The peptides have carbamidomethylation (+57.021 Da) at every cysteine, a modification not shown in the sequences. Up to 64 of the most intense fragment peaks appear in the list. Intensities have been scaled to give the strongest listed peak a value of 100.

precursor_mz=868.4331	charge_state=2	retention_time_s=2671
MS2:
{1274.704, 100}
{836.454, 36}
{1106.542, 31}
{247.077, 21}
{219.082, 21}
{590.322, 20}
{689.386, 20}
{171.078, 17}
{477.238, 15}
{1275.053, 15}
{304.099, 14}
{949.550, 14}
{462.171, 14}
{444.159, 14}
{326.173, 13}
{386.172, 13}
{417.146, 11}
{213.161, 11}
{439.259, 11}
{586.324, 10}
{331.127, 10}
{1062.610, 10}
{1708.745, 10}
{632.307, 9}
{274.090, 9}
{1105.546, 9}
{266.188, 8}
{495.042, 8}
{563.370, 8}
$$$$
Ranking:
1) DMGGTPDLIFVIDTNK - confident
PTMs: none
Elemental formula: C76H122N18O26S
Bonds covered: 9 of 15
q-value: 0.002
Residues whose order the peaks leave open: D1-M2, G4-T5, P6-D7, D13-K16
Annotated peaks: 213.16 -> int VI, 219.08 -> a2, 247.08 -> b2, 304.10 -> b3, 326.17 -> int PDL, 331.13 -> int DTN, 439.26 -> int PDLI, 444.16 -> b5-H2O, 462.17 -> b5, 477.24 -> y4, 590.32 -> y5, 689.39 -> y6, 836.45 -> y7, 949.55 -> y8, 1062.61 -> y9, 1274.70 -> y11

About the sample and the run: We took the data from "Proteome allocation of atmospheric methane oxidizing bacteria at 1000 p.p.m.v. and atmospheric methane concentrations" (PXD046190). The study's record names Methylocystis rosea SV97 and Methylocapsa palsarum. Lyophilized filter-grown cells sonicated in urea/SDC/TEAB, reduced with DTT, alkylated with IAA, digested with Lys-C and trypsin, SDC precipitated, C18 cleanup; label-free LC-MS/MS on Orbitrap Exploris 480. Sample conditions: strain: MG08; material: cells from filter culture. Digested with trypsin. Measured on Orbitrap Exploris 480 (HCD).